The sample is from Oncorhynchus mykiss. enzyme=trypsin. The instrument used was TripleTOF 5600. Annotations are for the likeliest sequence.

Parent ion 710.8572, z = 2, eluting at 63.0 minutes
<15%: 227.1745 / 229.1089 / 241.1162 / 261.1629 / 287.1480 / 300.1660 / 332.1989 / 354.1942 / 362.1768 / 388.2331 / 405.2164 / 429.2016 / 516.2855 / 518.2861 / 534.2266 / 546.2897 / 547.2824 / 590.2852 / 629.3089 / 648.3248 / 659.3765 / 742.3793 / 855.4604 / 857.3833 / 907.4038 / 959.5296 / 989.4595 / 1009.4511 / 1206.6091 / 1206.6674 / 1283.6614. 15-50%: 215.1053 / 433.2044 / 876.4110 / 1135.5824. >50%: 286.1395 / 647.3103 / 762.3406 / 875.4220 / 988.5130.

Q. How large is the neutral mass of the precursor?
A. It comes to 1419.700 Da, via (m/z − 1.00728) × 2.

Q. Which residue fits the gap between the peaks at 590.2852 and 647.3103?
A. With a residue mass of 57.0215, glycine (G) matches the gap of 57.0251.

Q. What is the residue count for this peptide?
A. Residue count: 13.

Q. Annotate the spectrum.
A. y3 +NVR (388.2331); y5 +SD (590.2852); y6 +G (647.3103); y7 +D (762.3406); y8 +I (875.4220); y9 +L (988.5130); y10 +F (1135.5824); y11 +A (1206.6091); b2 +DV (215.1053); b3 +A (286.1395); b4 +F (433.2044); b5 +L (546.2897); b6 +I (659.3765); y6-H2O (629.3089); y8-H2O²⁺ (429.2016); a4 (405.2164); int(LI) (227.1745); int(AFL) (332.1989)

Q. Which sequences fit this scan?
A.
1. DVAFLIDGSDNVR (99%)